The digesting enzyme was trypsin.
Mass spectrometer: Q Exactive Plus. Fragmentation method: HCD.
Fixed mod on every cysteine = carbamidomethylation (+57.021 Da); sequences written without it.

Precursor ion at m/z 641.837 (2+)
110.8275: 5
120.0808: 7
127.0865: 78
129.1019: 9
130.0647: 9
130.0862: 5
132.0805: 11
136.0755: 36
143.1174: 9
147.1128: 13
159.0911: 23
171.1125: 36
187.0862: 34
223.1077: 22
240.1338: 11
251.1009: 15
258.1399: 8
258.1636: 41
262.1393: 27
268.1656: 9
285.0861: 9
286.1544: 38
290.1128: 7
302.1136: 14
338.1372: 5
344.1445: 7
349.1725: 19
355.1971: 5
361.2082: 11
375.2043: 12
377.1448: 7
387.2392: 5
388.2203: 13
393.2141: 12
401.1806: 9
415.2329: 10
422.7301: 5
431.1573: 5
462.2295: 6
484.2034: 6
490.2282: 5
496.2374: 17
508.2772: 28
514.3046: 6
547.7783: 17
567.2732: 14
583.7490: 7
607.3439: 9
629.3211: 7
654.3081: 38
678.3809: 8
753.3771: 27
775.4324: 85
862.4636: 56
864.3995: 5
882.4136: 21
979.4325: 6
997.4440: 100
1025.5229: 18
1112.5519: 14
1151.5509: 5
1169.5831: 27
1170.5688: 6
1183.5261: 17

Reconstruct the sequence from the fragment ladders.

With m/z 641.837 and charge 2+, the precursor has a neutral mass of 1281.659 Da.

y fragments, read from the C-terminus, starting with one water and one proton (19.018):
y1 147.1128: +128.0950 = K
y2 262.1393: +115.0265 = D
y3 361.2082: +99.0689 = V
y4 508.2772: +147.0690 = F
y5 607.3439: +99.0667 = V
y6 678.3809: +71.0370 = A
y7 775.4324: +97.0515 = P
y8 862.4636: +87.0312 = S
y9 1025.5229: +163.0593 = Y
y10 1112.5519: +87.0290 = S
y11 1169.5831: +57.0312 = G
Mass difference, last y ion to MH+: 113.08 = L/I

Match: LGSYSPAVFVDK, calculated mass 1281.661 Da. These steps cannot tell L from I.

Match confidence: 0.99
Ion assignments:
- imm F, 120.0808
- y(1)-H2O, 129.1019
- y(1)-NH3, 130.0862
- imm Y, 136.0755
- a(2), 143.1174
- y(1), 147.1128
- b(2), 171.1125
- b(3)-H2O, 240.1338
- y(2), 262.1393
- int(PAV), 268.1656
- int(SPAV), 355.1971
- y(3), 361.2082
- y(7)++, 388.2203
- int(PAVF), 415.2329
- y(8)-H2O++, 422.7301
- b(5)-H2O, 490.2282
- y(4), 508.2772
- int(PAVFV), 514.3046
- y(10)-H2O++, 547.7783
- y(5), 607.3439
- y(6), 678.3809
- y(7), 775.4324
- y(8), 862.4636
- y(9), 1025.5229
- y(10), 1112.5519
- y(11), 1169.5831